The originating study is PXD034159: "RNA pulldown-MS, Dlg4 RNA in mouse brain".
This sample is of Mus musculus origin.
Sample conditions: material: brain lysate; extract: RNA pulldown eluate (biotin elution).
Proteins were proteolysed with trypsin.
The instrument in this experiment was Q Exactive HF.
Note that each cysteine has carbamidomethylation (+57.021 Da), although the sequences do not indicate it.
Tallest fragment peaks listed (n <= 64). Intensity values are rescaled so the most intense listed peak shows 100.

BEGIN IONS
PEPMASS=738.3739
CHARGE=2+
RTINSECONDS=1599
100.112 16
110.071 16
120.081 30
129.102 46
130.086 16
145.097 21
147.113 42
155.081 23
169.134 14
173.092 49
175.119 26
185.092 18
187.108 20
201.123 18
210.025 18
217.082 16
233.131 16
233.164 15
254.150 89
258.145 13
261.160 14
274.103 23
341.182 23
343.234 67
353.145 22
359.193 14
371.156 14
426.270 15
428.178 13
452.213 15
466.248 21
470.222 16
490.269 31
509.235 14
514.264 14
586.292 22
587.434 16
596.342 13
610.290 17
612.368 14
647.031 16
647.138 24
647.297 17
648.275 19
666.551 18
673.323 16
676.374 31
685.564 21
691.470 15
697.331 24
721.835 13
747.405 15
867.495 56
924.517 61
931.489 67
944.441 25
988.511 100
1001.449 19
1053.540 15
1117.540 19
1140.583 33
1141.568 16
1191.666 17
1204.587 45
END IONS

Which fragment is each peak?
147.11	y1 +K
343.23	y3 +PV
490.27	y4 +M(ox)
676.37	y6 +SV
747.41	y7 +A
931.49	y9 +PS
466.25	y9++
988.51	y10 +G
1204.59	y12 +SE
173.09	b2 +AT
359.19	b4 +VS
129.10	y1-H2O
130.09	y1-NH3
426.27	y4-CH4SO
612.37	y6-CH4SO
867.50	y9-CH4SO
924.52	y10-CH4SO
1140.58	y12-CH4SO
155.08	b2-H2O
254.15	b3-H2O
341.18	b4-H2O
470.22	b5-H2O
145.10	a2
185.09	internal PS
187.11	internal VS
201.12	internal TV
217.08	internal SE
258.15	internal ASV
274.10	internal SEG
371.16	internal SEGP

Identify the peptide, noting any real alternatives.
ATVSEGPSASVM(ox)PVK
Confidence: 99%

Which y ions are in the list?
y1, y3, y4, y6, y7, y9, y10 and y12.

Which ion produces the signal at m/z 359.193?
The ion b4 accounts for m/z 359.193: the first 4 residues (ATVS), charge 1+.